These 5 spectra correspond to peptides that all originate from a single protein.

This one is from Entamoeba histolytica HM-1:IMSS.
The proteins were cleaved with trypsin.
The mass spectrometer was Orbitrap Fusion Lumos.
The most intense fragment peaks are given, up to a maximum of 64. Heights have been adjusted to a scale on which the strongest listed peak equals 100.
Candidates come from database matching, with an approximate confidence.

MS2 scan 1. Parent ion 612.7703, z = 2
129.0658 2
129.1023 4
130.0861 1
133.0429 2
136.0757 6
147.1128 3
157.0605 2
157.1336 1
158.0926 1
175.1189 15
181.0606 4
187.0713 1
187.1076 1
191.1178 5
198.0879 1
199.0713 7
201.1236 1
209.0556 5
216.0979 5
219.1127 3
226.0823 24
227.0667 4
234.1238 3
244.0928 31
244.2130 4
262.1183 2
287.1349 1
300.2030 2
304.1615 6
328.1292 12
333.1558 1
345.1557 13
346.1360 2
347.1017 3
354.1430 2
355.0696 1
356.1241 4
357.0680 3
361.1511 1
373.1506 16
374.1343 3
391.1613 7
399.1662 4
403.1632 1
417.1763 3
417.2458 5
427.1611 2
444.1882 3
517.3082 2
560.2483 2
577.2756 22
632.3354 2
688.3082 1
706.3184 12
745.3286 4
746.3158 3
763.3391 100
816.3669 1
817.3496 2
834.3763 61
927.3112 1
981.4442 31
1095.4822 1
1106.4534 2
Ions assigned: 129.0658 [int AG], 133.0429 [C(cam) immonium], 158.0926 [y1-NH3], 175.1189 [y1], 187.0713 [int GE], 191.1178 [int FA-CO], 216.0979 [a2], 219.1127 [int FA], 226.0823 [b2-H2O], 227.0667 [b2-NH3], 234.1238 [int NF-CO], 244.0928 [b2], 262.1183 [int NF], 287.1349 [y2-NH3], 304.1615 [y2], 333.1558 [int NFA], 347.1017 [int GEC[+57.0215]], 373.1506 [b3-H2O], 374.1343 [b3-NH3], 391.1613 [b3], 403.1632 [int EC[+57.0215]L], 417.2458 [y3], 444.1882 [b4-H2O], 560.2483 [y4-NH3], 577.2756 [y4], 688.3082 [y5-H2O], 706.3184 [y5], 745.3286 [y6-H2O], 746.3158 [y6-NH3], 763.3391 [y6], 816.3669 [y7-H2O], 817.3496 [y7-NH3], 834.3763 [y7], 981.4442 [y8], 1095.4822 [y9]
Top candidate: ENFAGEC[+57.0215]LER
Estimated probability: 99%

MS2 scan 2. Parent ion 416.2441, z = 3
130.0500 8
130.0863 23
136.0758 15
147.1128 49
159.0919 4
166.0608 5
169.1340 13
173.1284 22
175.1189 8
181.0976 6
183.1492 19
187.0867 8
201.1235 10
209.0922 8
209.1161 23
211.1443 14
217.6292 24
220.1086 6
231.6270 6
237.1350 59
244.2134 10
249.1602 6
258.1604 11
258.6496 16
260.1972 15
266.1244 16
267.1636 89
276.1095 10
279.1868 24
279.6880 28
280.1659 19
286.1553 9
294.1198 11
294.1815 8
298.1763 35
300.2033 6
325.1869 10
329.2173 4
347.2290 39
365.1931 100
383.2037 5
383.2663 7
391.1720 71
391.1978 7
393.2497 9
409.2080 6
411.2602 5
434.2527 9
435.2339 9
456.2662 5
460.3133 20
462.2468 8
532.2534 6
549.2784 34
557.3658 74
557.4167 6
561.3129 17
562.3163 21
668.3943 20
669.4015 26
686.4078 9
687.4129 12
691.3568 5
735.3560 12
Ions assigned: 130.0863 [y1-NH3], 147.1128 [y1], 231.6270 [b4^2], 237.1350 [b2], 260.1972 [y2], 279.1868 [y5^2], 280.1659 [int PLS-H2O], 298.1763 [int PLS], 325.1869 [int QPV], 329.2173 [y3-H2O], 347.2290 [y3], 365.1931 [b3], 411.2602 [int PLSI], 434.2527 [a4], 460.3133 [y4], 462.2468 [b4], 557.3658 [y5], 561.3129 [b5], 668.3943 [y6-H2O], 686.4078 [y6]
Top candidate: VHQPVEPLSIK
Estimated probability: 99%

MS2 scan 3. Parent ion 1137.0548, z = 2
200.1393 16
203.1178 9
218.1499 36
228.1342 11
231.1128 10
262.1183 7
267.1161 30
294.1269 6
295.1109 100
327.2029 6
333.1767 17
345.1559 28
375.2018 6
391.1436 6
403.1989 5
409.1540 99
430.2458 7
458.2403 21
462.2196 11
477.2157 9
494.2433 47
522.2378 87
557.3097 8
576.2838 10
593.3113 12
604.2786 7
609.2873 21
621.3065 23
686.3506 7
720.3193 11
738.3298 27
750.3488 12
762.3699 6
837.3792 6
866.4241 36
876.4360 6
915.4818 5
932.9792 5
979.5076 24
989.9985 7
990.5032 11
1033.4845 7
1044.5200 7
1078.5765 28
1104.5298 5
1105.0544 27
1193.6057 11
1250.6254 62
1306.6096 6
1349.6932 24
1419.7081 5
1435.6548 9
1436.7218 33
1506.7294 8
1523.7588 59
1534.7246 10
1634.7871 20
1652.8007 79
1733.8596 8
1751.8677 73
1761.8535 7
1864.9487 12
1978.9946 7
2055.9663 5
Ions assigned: 200.1393 [y2-H2O], 218.1499 [y2], 228.1342 [int NI], 231.1128 [b2-CH4SO], 262.1183 [int FN], 267.1161 [a2], 295.1109 [b2], 327.2029 [int NIV], 333.1767 [y3], 345.1559 [b3-CH4SO], 375.2018 [int FNI], 391.1436 [b3-H2O], 409.1540 [b3], 458.2403 [b4-CH4SO], 462.2196 [y4], 494.2433 [a4], 522.2378 [b4], 557.3097 [b5-CH4SO], 593.3113 [a5], 604.2786 [b5-NH3], 609.2873 [y5], 621.3065 [b5], 686.3506 [b6-CH4SO], 720.3193 [y6-H2O], 738.3298 [y6], 750.3488 [b6], 837.3792 [b7], 866.4241 [y7], 876.4360 [y16^2], 932.9792 [y17^2], 979.5076 [y8], 989.9985 [y18^2], 990.5032 [y18^2 M+1], 1078.5765 [y9], 1105.0544 [prec-CH4SO^2], 1193.6057 [y10], 1250.6254 [y11], 1349.6932 [y12], 1419.7081 [y13-NH3], 1436.7218 [y13], 1506.7294 [y14-NH3], 1523.7588 [y14], 1634.7871 [y15-H2O], 1652.8007 [y15], 1733.8596 [y16-H2O], 1751.8677 [y16], 1864.9487 [y17], 1978.9946 [y18], 2055.9663 [b18]
Top candidate: M[+15.9949]FNIVESSVGDVLKEFEDAK
Estimated probability: 99%

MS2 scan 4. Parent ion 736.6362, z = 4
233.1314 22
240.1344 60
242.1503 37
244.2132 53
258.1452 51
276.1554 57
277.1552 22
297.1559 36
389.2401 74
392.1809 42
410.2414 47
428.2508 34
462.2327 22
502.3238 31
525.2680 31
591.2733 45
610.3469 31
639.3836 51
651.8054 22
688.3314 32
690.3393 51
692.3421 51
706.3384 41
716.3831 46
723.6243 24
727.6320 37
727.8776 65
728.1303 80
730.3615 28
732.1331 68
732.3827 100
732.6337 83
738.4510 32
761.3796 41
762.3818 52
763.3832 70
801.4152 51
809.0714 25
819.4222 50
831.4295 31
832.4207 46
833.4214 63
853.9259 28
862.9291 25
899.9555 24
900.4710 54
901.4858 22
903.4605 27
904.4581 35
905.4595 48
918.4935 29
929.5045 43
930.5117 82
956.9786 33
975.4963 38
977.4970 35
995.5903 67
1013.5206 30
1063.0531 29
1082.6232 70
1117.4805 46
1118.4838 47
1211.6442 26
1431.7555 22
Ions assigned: 258.1452 [y2-H2O], 276.1554 [y2], 277.1552 [int YI], 297.1559 [b3-H2O], 389.2401 [y3], 392.1809 [int LDY], 410.2414 [b4-H2O], 428.2508 [b4], 502.3238 [y4], 525.2680 [b5-H2O], 610.3469 [y11^2], 639.3836 [y5], 688.3314 [b6-H2O], 706.3384 [b6], 716.3831 [y13^2], 732.1331 [prec-H2O^4], 732.3827 [prec-NH3^4], 732.6337 [prec-NH3^4 M+1], 738.4510 [y6], 801.4152 [b7-H2O], 819.4222 [b7], 831.4295 [y15^2], 853.9259 [b15-H2O^2], 862.9291 [b15^2], 899.9555 [y16^2], 918.4935 [b8], 956.9786 [y17^2], 995.5903 [y9], 1013.5206 [y18^2], 1063.0531 [y19^2], 1082.6232 [y10], 1431.7555 [y13]
Top candidate: EGKLDYIVLNHTEPDHSGSLVHILEK
Estimated probability: 99%

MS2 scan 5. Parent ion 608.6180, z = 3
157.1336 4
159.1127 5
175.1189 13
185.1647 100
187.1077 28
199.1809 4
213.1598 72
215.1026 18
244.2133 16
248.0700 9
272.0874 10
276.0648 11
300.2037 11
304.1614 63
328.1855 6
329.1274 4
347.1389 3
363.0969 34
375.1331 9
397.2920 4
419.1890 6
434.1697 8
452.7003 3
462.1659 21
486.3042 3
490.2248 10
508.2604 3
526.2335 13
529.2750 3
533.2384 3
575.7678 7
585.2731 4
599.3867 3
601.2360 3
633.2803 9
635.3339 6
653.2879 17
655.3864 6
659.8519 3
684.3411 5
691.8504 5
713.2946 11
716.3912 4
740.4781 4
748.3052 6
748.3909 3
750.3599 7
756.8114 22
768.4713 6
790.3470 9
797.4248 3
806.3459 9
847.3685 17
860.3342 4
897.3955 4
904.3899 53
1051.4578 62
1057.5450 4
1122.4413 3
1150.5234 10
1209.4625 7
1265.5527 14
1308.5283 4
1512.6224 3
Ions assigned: 159.1127 [int VS-CO], 175.1189 [y1], 185.1647 [a2], 187.1077 [int VS], 213.1598 [b2], 215.1026 [int DV], 248.0700 [int SC[+57.0215]], 276.0648 [int C[+57.0215]D], 304.1614 [y2], 329.1274 [int VSC[+57.0215]-H2O], 347.1389 [int VSC[+57.0215]], 363.0969 [int SC[+57.0215]D], 375.1331 [int C[+57.0215]DV], 419.1890 [y3], 452.7003 [y8^2], 462.1659 [int VSC[+57.0215]D], 490.2248 [y4], 526.2335 [y9^2], 575.7678 [y10^2], 633.2803 [y11^2], 653.2879 [y5], 713.2946 [y12^2], 748.3052 [y13-NH3^2], 756.8114 [y13^2], 790.3470 [y6], 806.3459 [y14^2], 847.3685 [y7], 904.3899 [y8], 1051.4578 [y9], 1150.5234 [y10], 1265.5527 [y11], 1512.6224 [y13]
Top candidate: VLVSC[+57.0215]DVFGGHYADER
Estimated probability: 99%

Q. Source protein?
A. Type A flavoprotein, putative (EHI_096710, B1N2F9).

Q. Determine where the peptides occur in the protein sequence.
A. ENFAGECLER (54-63), EGKLDYIVLNHTEPDHSGSLVHILEK (71-96), VLVSCDVFGGHYADER (163-178), MFNIVESSVGDVLKEFEDAK (294-313), VHQPVEPLSIK (372-382).

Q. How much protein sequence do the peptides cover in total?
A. In residues: 83 of 406, or 20%.